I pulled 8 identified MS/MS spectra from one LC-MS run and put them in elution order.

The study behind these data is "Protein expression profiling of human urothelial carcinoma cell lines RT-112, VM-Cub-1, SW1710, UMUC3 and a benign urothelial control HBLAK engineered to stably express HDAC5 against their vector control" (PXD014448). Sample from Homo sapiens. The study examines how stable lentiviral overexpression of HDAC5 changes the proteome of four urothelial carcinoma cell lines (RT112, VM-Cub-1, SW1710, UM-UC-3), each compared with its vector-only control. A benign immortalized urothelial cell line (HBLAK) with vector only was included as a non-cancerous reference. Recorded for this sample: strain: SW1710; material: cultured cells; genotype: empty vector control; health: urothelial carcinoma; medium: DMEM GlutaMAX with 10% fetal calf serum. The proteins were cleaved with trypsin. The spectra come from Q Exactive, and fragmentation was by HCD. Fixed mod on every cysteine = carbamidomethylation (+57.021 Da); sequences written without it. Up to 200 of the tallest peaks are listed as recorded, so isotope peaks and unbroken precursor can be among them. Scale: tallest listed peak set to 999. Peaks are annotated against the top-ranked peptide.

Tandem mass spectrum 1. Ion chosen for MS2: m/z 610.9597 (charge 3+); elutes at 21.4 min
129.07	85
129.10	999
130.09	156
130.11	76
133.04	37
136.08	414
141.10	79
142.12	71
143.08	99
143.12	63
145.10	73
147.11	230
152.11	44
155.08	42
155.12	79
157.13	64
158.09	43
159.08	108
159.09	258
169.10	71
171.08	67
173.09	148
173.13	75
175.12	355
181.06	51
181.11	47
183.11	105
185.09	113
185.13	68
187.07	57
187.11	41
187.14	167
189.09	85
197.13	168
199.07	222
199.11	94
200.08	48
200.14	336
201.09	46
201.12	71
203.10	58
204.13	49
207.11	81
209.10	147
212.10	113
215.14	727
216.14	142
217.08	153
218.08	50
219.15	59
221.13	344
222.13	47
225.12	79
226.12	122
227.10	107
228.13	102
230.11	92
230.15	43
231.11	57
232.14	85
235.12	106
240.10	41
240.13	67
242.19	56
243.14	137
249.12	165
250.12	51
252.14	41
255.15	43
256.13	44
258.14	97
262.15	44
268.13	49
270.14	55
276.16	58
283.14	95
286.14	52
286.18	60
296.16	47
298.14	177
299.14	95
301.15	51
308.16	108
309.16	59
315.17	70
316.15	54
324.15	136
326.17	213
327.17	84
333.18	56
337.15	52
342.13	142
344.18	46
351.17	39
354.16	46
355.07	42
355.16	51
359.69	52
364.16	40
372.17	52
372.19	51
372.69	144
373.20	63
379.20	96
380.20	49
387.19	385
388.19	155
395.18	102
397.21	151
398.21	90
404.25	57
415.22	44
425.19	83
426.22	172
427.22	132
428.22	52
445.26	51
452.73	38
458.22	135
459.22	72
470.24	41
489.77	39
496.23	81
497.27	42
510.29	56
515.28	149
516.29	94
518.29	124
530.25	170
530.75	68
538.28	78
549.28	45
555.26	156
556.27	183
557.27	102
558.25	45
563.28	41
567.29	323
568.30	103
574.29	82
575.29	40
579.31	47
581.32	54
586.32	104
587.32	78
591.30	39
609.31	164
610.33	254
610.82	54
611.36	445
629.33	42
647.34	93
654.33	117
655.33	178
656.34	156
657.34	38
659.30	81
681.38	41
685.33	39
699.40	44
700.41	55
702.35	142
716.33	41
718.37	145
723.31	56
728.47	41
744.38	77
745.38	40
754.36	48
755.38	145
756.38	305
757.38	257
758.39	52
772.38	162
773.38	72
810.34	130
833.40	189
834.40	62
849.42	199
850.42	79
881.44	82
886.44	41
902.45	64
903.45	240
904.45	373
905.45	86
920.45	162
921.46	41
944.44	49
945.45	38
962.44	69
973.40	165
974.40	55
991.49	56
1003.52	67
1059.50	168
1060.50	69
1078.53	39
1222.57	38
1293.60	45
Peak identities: 147.11: y1 +K, 276.16: y2 +E, 404.25: y3 +K, 518.29: y4 +N, 647.34: y5 +E, 718.37: y6 +A, 359.69: y6++, 833.40: y7 +D, 962.44: y8 +E, 1059.50: y9 +P, 530.25: y9++, 1222.57: y10 +Y, 1293.60: y11 +A, 215.14: b2 +LT, 538.28: b4 +WH, 609.31: b5 +A, 772.38: b6 +Y, 129.10: y1-H2O, 130.09: y1-NH3, 258.14: y2-H2O, 629.33: y5-H2O, 315.17: y5-H2O++, 944.44: y8-H2O, 197.13: b2-H2O, 296.16: b5-H2O++, 754.36: b6-H2O, 187.14: a2, 581.32: a5, 744.38: a6, 342.13: int. PED, 372.17: int. HAY, 372.19: int. ENK, 395.18: int. WHA, 425.19: int. TWH, 496.23: int. TWHA, 136.08: imm(Y), 159.09: imm(W), 130.11: y1-H2O iso1, 216.14: b2 iso1, 530.75: y9++ iso1, 745.38: a6 iso1, 773.38: b6 iso1, 834.40: y7 iso1, 945.45: y8-H2O iso1, 1060.50: y9 iso1
Putative peptide: LTWHAYPEDAENKEK [99%]
PTMs: none
Cleavages seen: 12 of 14
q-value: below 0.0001
Likely co-fragmented peptide: TFYSCTTEGR (2+), giving 175.12: y1, 232.14: y2, 249.12: b2, 563.28: y5, 723.31: y6, 810.34: y7, 973.40: y8

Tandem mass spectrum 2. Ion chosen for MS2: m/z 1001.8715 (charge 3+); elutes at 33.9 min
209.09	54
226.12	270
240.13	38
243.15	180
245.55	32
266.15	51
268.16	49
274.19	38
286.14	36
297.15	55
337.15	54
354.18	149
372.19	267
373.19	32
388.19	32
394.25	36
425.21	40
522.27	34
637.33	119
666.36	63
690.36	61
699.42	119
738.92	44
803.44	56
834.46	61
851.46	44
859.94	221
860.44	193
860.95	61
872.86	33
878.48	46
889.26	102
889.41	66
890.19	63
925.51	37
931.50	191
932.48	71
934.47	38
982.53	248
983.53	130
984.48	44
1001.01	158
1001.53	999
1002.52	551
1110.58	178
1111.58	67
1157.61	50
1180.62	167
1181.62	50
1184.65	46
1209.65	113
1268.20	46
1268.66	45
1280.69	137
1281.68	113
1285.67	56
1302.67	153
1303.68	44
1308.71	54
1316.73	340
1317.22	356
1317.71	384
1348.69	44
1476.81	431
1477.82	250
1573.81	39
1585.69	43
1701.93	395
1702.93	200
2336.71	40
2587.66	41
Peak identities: 699.42: y6, 925.51: y8 +PE, 982.53: y9 +G, 1110.58: y10 +Q, 1209.65: y11 +V, 1280.69: y12 +A, 1476.81: y14 +PV, 738.92: y14++, 1701.93: y16 +PQ, 851.46: y16++, 1268.20: y24++, 1316.73: y25++ +P, 243.15: b2 +NK, 372.19: b3 +E, 637.33: b6 +PPA, 1302.67: b12, 226.12: b2-NH3, 354.18: b3-H2O, 522.27: b10-H2O++, 1157.61: b11-NH3, 1285.67: b12-NH3, 240.13: int. APA, 266.15: int. PPA, 268.16: int. PVA, 297.15: int. PAQ, 425.21: int. PAQQ, 666.36: int. PAQQLQ, 373.19: b3 iso1, 983.53: y9 iso1, 1111.58: y10 iso1, 1281.68: y12 iso1, 1303.68: b12 iso1, 1477.82: y14 iso1, 1702.93: y16 iso1
Putative peptide: NKEPPAPAQQLQPQPVAVQGPEPARVEK [90%]
PTMs: none
Cleavages seen: 12 of 27
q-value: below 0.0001

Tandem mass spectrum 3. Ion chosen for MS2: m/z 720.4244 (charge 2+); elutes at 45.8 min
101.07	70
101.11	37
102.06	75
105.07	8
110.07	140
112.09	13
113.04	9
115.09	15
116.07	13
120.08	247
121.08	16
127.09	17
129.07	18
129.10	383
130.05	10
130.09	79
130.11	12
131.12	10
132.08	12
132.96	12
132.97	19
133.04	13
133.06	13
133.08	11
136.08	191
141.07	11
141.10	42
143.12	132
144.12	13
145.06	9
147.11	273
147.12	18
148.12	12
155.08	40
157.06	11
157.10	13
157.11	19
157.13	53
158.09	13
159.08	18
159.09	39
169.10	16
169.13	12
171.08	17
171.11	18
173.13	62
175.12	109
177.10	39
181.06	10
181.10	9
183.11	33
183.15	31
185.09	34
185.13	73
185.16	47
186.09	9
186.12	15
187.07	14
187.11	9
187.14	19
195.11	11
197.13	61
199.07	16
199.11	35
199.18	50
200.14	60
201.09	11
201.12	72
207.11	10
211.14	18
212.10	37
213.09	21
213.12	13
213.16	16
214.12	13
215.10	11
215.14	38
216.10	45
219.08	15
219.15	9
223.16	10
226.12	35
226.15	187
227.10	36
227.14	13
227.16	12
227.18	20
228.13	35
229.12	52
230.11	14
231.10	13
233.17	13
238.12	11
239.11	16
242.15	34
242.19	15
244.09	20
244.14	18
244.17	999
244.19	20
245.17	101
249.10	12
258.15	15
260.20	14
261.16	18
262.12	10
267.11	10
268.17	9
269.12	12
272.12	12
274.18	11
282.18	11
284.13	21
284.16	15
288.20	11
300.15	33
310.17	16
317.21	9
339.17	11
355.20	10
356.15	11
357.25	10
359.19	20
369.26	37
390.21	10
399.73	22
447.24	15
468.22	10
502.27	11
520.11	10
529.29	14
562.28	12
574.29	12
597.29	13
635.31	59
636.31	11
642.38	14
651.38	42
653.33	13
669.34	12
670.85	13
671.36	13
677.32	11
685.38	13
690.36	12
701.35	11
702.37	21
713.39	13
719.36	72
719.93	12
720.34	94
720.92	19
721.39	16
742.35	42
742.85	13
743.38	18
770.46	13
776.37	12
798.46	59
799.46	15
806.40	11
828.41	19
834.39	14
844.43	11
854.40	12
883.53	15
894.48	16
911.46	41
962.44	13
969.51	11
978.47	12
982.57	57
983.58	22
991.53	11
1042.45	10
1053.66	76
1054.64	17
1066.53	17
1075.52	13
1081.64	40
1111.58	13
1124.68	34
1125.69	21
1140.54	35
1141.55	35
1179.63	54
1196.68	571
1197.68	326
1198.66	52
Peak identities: 147.11: y1 +K, 244.17: y2 +P, 359.19: y3 +D, 529.29: y5 +AV, 642.38: y6 +L, 369.26: b3 +RIV, 651.38: b6 +PGQ, 798.46: b7 +F, 399.73: b7++, 982.57: b9 +LA, 1081.64: b10 +V, 1196.68: b11 +D, 129.10: y1-H2O, 130.09: y1-NH3, 226.15: y2-H2O, 227.14: y2-NH3, 1179.63: b11-NH3, 770.46: a7, 127.09: int. PG-CO, 143.12: int. AV-CO, 155.08: int. PG, 157.13: int. LA-CO, 158.09: int. GQ-CO, 169.13: int. VP-CO, 171.11: int. AV, 185.09: int. DP-CO, 185.13: int. LA, 185.16: int. IV-CO, 186.09: int. GQ, 187.11: int. VD-CO, 197.13: int. VP, 213.09: int. DP, 213.16: int. IV, 215.10: int. VD, 261.16: int. FL, 101.07: imm(Q), 101.11: imm(K), 112.09: imm(R-NH3), 120.08: imm(F), 121.08: imm(F) iso1, 130.11: y1-H2O iso1, 144.12: int. AV-CO iso1, 148.12: y1 iso1, 227.16: y2-H2O iso1, 245.17: y2 iso1, 799.46: b7 iso1, 983.58: b9 iso1, 1197.68: b11 iso1
Putative peptide: RIVPGQFLAVDPK [99%]
PTMs: none
Cleavages seen: 8 of 12
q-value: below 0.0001
Likely co-fragmented peptide: ADLTEYLSTHYK (2+), giving 187.07: b2, 300.15: b3, 310.17: y2, 447.24: y3, 635.31: y5, 806.40: b7, 911.46: y7, 1141.55: y9

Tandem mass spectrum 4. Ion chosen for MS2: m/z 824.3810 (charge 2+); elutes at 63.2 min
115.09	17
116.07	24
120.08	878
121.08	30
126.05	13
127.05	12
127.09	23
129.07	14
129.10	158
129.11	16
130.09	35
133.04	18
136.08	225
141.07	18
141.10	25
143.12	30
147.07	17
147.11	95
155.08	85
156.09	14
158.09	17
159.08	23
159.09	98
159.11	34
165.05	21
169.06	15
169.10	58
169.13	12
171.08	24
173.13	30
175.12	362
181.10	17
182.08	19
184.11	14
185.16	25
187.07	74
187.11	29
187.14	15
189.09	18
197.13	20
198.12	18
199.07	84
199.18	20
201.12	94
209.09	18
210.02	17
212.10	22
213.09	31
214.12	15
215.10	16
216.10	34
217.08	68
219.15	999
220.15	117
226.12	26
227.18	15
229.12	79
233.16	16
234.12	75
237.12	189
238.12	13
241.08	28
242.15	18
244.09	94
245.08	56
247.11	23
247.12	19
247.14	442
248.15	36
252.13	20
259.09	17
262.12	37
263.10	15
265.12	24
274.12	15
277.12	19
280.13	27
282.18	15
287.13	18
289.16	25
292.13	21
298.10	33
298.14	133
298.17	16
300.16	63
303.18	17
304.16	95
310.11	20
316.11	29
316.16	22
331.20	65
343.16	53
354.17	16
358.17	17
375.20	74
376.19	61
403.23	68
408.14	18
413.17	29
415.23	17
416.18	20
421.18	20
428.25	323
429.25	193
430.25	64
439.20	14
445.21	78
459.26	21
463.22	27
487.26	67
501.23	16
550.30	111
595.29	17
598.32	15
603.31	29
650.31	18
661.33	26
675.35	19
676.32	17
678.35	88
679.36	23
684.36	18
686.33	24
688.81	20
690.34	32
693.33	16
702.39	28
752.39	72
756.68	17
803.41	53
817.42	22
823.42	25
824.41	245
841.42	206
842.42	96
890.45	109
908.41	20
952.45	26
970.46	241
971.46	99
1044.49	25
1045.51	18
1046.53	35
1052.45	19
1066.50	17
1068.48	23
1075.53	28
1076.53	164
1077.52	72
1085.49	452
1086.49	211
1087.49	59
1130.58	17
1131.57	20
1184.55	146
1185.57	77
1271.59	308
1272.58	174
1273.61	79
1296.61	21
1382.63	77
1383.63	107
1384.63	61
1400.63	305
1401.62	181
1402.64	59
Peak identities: 175.12: y1 +R, 289.16: y2 +N, 459.26: y4 +AV, 690.34: y6 +CA, 803.41: y7 +L, 890.45: y8 +S, 1076.53: y9 +W, 1296.61: y11 +GY, 1383.63: y12 +S, 265.12: b2 +TY, 158.09: y1-NH3, 247.11: b2-H2O, 237.12: a2, 133.04: imm(C(cam)), 136.08: imm(Y), 159.09: imm(W), 1077.52: y9 iso1, 1384.63: y12 iso1
Putative peptide: TYSGYWSLCAAVNR [99%]
PTMs: only the fixed ones
Cleavages seen: 9 of 13
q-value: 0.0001

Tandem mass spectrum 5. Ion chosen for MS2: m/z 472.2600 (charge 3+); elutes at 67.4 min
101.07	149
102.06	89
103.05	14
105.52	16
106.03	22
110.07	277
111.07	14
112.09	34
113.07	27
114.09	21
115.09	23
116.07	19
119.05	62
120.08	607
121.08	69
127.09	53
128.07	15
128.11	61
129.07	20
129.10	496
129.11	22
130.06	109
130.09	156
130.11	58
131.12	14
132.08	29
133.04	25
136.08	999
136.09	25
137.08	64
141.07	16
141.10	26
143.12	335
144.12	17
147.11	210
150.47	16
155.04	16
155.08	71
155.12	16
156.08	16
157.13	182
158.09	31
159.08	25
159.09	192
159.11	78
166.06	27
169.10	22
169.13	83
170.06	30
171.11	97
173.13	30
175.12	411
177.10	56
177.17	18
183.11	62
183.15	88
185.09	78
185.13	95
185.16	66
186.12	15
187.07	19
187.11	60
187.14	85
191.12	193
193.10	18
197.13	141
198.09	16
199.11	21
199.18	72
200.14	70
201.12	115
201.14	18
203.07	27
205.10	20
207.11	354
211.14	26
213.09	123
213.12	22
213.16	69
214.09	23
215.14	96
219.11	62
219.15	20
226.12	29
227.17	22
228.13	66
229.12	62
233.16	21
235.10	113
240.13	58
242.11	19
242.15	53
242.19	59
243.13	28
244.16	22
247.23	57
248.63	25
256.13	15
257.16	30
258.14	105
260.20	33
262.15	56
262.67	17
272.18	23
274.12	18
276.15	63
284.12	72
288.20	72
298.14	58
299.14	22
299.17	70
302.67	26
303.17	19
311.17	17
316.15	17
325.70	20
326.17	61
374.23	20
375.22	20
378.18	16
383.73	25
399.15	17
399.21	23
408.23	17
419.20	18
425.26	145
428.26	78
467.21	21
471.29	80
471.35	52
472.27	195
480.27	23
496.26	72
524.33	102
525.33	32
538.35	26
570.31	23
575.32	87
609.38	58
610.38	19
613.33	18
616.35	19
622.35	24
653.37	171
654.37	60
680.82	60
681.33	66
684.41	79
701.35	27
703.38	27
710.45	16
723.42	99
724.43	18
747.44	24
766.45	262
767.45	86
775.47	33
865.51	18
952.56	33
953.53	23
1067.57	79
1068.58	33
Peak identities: 175.12: y1 +R, 288.20: y2 +I, 425.26: y3 +H, 524.33: y4 +V, 262.67: y4++, 653.37: y5 +E, 766.45: y6 +L, 383.73: y6++, 865.51: y7 +V, 952.56: y8 +S, 1067.57: y9 +D, 235.10: b2 +YA, 158.09: y1-NH3, 408.23: y3-NH3, 375.22: y6-NH3++, 207.11: a2, 298.14: int. IDS-H2O, 316.15: int. IDS, 102.06: imm(E), 110.07: imm(H), 112.09: imm(R-NH3), 129.11: imm(R), 136.08: imm(Y), 111.07: imm(H) iso1, 137.08: imm(Y) iso1, 525.33: y4 iso1, 767.45: y6 iso1, 1068.58: y9 iso1
Putative peptide: YAIDSVLEVHIR [99%]
PTMs: none
Cleavages seen: 10 of 11
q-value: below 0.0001

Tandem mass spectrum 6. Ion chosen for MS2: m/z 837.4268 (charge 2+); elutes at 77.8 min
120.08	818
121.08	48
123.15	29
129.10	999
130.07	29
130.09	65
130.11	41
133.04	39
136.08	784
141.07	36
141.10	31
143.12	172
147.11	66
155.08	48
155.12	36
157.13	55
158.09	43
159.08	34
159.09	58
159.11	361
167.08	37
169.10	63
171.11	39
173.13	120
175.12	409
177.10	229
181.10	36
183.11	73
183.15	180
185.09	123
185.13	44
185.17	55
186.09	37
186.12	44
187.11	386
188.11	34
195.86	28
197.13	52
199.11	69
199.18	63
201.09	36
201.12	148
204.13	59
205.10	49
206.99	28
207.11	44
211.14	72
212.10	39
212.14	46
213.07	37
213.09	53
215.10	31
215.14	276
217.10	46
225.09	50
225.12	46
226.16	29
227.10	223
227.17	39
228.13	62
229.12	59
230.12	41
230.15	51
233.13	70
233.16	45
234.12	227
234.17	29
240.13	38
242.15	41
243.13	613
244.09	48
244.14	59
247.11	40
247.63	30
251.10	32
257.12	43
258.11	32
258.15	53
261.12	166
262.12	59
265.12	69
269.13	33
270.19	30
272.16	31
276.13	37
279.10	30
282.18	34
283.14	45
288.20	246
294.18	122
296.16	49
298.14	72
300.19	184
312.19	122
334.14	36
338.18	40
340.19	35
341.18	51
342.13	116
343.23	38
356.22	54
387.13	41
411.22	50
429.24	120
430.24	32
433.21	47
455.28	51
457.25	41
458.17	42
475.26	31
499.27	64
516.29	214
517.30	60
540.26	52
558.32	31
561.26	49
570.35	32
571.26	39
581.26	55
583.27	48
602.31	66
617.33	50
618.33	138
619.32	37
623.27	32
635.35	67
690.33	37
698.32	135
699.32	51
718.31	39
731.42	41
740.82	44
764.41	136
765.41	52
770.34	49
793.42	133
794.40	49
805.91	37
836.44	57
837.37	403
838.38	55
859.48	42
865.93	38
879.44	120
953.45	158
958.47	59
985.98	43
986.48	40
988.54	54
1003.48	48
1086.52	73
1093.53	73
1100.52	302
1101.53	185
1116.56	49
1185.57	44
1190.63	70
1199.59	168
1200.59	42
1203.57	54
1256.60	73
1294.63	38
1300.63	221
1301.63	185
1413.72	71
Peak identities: 175.12: y1 +R, 338.18: y2 +Y, 635.35: y5 +PTV, 793.42: y7 +SA, 953.45: y8 +C, 1100.52: y9 +F, 1199.59: y10 +V, 1300.63: y11 +T, 1413.72: y12 +I, 261.12: b2 +YP, 158.09: y1-NH3, 617.33: y5-H2O, 457.25: b4-H2O, 233.13: a2, 294.18: int. PIT-H2O, 312.19: int. PIT, 558.32: int. PITVF, 120.08: imm(F), 133.04: imm(C(cam)), 136.08: imm(Y), 121.08: imm(F) iso1, 1101.53: y9 iso1, 1200.59: y10 iso1
Putative peptide: YPITVFCSAPTVYR [90%]
PTMs: only the fixed ones
Cleavages seen: 9 of 13
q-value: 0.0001

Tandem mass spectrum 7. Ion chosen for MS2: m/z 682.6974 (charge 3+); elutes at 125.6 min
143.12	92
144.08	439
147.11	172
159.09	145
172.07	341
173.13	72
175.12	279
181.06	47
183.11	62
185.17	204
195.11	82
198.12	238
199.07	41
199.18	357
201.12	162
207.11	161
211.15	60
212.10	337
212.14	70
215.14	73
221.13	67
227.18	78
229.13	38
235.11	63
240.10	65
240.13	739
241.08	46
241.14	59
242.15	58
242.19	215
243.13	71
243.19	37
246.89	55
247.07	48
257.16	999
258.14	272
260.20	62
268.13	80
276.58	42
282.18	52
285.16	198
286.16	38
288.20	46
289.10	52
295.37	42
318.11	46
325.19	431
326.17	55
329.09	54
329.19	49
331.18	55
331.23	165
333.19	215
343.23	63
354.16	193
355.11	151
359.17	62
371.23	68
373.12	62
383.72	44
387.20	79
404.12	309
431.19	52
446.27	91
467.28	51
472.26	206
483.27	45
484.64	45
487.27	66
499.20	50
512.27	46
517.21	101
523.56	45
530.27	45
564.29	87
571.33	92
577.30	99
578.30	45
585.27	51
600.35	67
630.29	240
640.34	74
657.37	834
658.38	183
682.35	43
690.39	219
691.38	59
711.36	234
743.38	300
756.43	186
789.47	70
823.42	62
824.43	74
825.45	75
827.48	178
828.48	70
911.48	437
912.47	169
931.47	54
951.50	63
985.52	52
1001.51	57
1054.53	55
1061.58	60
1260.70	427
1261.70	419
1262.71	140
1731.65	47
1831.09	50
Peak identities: 147.11: y1 +K, 333.19: y2 +W, 657.37: y5 +PNL, 329.19: y5++, 756.43: y6 +V, 827.48: y7 +A, 1061.58: y9 +SF, 227.18: b2 +LL, 387.20: b3 +C, 630.29: b6 +GAD, 743.38: b7 +L, 640.34: y5-NH3, 1054.53: b10-H2O, 199.18: a2, 289.10: int. CGA, 325.19: int. PNL, 404.12: int. CGAD, 159.09: imm(W), 658.38: y5 iso1, 828.48: y7 iso1
Putative peptide: LLCGADLLESFAVPNLWK [99%]
PTMs: only the fixed ones
Cleavages seen: 10 of 17
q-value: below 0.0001

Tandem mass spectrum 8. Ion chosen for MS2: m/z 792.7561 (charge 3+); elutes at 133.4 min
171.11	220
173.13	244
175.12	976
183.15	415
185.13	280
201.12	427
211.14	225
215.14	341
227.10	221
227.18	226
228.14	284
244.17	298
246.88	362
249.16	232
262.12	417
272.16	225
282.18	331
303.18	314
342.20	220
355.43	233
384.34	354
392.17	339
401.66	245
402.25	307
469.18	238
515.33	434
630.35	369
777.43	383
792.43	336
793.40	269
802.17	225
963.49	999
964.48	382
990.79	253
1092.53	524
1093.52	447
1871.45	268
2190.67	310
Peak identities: 175.12: y1 +R, 303.18: y2 +Q, 402.25: y3 +V, 515.33: y4 +L, 630.35: y5 +D, 777.43: y6 +F, 963.49: y8 +GE, 1092.53: y9 +E, 262.12: b2 +FN, 282.18: int. PLA, 342.20: int. LLD
Putative peptide: FNPLALLLDSSLEGEFDLVQR [90%]
PTMs: none
Cleavages seen: 9 of 20
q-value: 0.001